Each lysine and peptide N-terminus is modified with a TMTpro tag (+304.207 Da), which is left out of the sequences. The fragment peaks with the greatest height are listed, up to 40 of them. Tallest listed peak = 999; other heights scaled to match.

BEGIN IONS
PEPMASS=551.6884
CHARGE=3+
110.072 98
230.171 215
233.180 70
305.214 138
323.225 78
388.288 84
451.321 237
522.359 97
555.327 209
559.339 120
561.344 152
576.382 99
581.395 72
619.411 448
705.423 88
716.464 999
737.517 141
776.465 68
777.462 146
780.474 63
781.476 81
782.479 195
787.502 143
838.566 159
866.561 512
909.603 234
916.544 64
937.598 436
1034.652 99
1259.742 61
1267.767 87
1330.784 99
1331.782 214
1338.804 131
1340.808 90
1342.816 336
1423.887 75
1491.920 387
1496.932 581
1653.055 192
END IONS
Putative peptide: KEAPPAK
Estimated confidence: 0.99
PTMs: only the fixed ones | Molecular formula: C57[13C]21H132N12[15N]6O19 | Calculated mass: 1652.0443 Da | Mass error: -0.5 ppm | Share of listed intensity explained: 50% | Source protein: Titin (TTN, Q8WZ42) | Species: Homo sapiens | Neutral mass: 1652.043 Da | Order not shown by the fragments: none
Peak assignments:
* 716.464 = y4
* 866.561 = b2
* 619.411 = y3
* 937.598 = b3
* 451.321 = y1
* 909.603 = a3
* 1653.055 = precursor
* 838.566 = a2
* 787.502 = y5
* 737.517 = b1
* 305.214 = whole tag
* 1034.652 = b4
* 522.359 = y2
* 916.544 = y6

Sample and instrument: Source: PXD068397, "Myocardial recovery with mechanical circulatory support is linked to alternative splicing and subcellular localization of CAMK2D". The biological source of the sample is Homo sapiens. enzyme=trypsin. The instrument used was Q Exactive HF-X. Multiply charged fragments may be listed at their singly charged m/z, since the data were charge-deconvoluted.